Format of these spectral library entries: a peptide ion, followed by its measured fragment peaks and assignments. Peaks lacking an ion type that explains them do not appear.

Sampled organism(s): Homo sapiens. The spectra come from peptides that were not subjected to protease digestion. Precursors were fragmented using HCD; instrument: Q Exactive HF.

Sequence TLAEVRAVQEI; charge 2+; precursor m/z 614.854
86.098, 512 [Imm-L/I]; 101.072, 118 [Imm-Q]; 102.056, 109 [Imm-E]; 132.103, 202 [y1]
173.094, 57 [int. AE-CO]; 187.146, 999 [a2]; 197.130, 105 [b2-H2O]; 201.089, 84 [int. AE]
201.125, 33 [int. EV-CO]; 215.141, 370 [b2]; 228.136, 31 [int. VQ]; 229.120, 43 [int. EV]
243.136, 210 [y2-H2O]; 286.178, 61 [b3]; 371.196, 56 [y3-H2O]; 670.392, 36 [b6]
715.415, 53 [y6]; 741.430, 34 [b7]; 812.508, 43 [a8]; 814.484, 103 [y7]
840.501, 89 [b8]; 940.564, 36 [a9]; 943.530, 84 [y8]; 968.558, 100 [b9]
997.537, 39 [y9-NH3]; 1014.566, 420 [y9]; 1097.609, 45 [b10]
Posterior probability: 0.99

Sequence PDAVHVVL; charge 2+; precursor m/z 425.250
70.066, 538 [Imm-P]; 72.082, 999 [Imm-V]; 86.098, 130 [Imm-L/I]; 110.073, 162 [Imm-H]
132.103, 68 [y1]; 171.151, 48 [int. VV-CO]; 185.094, 59 [a2]; 199.146, 38 [int. VV]
209.141, 35 [int. VH-CO]; 213.089, 61 [b2]; 231.172, 130 [y2]; 237.137, 96 [int. VH]
260.632, 516 [b5++]; 284.127, 54 [b3]; 308.174, 48 [int. AVH]; 310.166, 289 [b6++]
336.206, 31 [int. VHV]; 355.201, 37 [a4]; 359.701, 42 [b7++]; 383.196, 75 [b4]
407.243, 31 [int. AVHV]; 423.202, 78 [int. DAVH]; 467.301, 21 [y4]; 492.261, 95 [a5]
502.245, 19 [b5-H2O]; 520.256, 439 [b5]; 591.330, 27 [a6]; 619.325, 84 [b6]
752.437, 15 [y7]
Posterior probability: 0.99

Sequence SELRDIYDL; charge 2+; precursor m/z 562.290
84.046, 44 [Imm-E-H2O]; 86.098, 999 [Imm-L/I]; 88.041, 68 [Imm-D]; 102.056, 60 [Imm-E]
132.103, 685 [y1]; 136.077, 678 [Imm-Y]; 189.089, 276 [a2]; 217.084, 252 [b2]
229.120, 147 [y2-H2O]; 247.131, 474 [y2]; 251.105, 67 [int. YD-CO]; 279.100, 231 [int. YD]
486.272, 38 [b4]; 498.309, 31 [int. LRDI]; 584.272, 37 [b5-NH3]; 601.299, 307 [b5]
686.389, 162 [a6]; 714.384, 384 [b6]; 776.400, 257 [y6-H2O]; 794.408, 38 [y6]
849.455, 203 [a7]; 877.449, 303 [b7]; 907.497, 105 [y7]; 992.476, 386 [b8]
Posterior probability: 0.99

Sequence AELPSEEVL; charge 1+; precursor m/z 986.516
70.066, 261 [Imm-P]; 72.082, 95 [Imm-V]; 84.046, 31 [Imm-E-H2O]; 86.098, 171 [Imm-L/I]
102.056, 37 [Imm-E]; 132.103, 28 [y1]; 201.089, 274 [b2]; 231.172, 44 [y2]
296.126, 287 [int. PSE-H2O]; 314.137, 391 [int. PSE]; 314.173, 147 [b3]; 340.152, 39 [int. EEV-H2O]
346.128, 104 [int. SEE]; 358.164, 85 [int. EEV]; 427.222, 51 [int. ELPS]; 443.181, 999 [int. PSEE]
445.198, 75 [int. SEEV]; 542.250, 656 [int. PSEEV]; 609.294, 35 [b6-H2O]; 655.335, 144 [y6-H2O]
673.346, 432 [y6]; 728.354, 51 [a7]; 738.337, 44 [b7-H2O]; 756.346, 126 [b7]
786.430, 78 [y7]; 827.417, 32 [a8]; 855.418, 41 [b8]
Posterior probability: 0.99

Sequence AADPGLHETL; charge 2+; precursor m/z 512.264
74.061, 80 [Imm-T]; 84.046, 214 [Imm-E-H2O]; 86.098, 968 [Imm-L/I]; 88.041, 72 [Imm-D]
102.056, 234 [Imm-E]; 110.073, 448 [Imm-H]; 115.088, 851 [a2]; 132.103, 278 [y1]
143.083, 999 [b2]; 159.078, 95 [int. AD-CO]; 185.094, 141 [int. DP-CO]; 187.073, 92 [int. AD]
213.089, 58 [int. DP]; 231.099, 64 [int. ET]; 233.152, 123 [y2]; 258.111, 374 [b3]
267.111, 199 [int. HE]; 270.111, 49 [int. DPG]; 374.706, 74 [y7-H2O++]; 383.712, 505 [y7++]
405.228, 177 [int. PGLH]; 437.219, 65 [int. GLHE]; 499.256, 129 [y4]; 534.271, 244 [int. PGLHE]
635.325, 119 [int. PGLHET]; 651.350, 61 [y6-H2O]; 669.363, 107 [y6]; 748.406, 78 [y7-H2O]
766.414, 461 [y7]; 881.440, 103 [y8]
Posterior probability: 0.99

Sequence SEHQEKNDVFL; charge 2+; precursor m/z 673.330
110.073, 378 [Imm-H]; 120.082, 999 [Imm-F]; 132.103, 92 [y1]; 189.088, 76 [a2]
217.084, 61 [b2]; 219.151, 97 [int. VF-CO]; 230.079, 74 [int. ND]; 247.146, 49 [int. VF]
266.127, 85 [int. HQ]; 279.173, 674 [y2]; 329.148, 48 [int. NDV]; 336.133, 161 [b3-H2O]
354.144, 242 [b3]; 395.171, 45 [int. EHQ]; 457.244, 51 [int. KNDV]; 475.706, 46 [b8-H2O++]
476.200, 57 [b8-NH3++]; 482.203, 157 [b4]; 484.711, 510 [b8++]; 525.734, 81 [b9-NH3++]
534.246, 218 [b9++]; 565.291, 127 [y9++]; 599.265, 47 [b10-NH3++]; 607.781, 94 [b10++]
611.246, 202 [b5]; 739.343, 70 [b6]; 853.388, 46 [b7]; 968.415, 189 [b8]
1039.487, 51 [a9]; 1067.485, 253 [b9]
Posterior probability: 0.99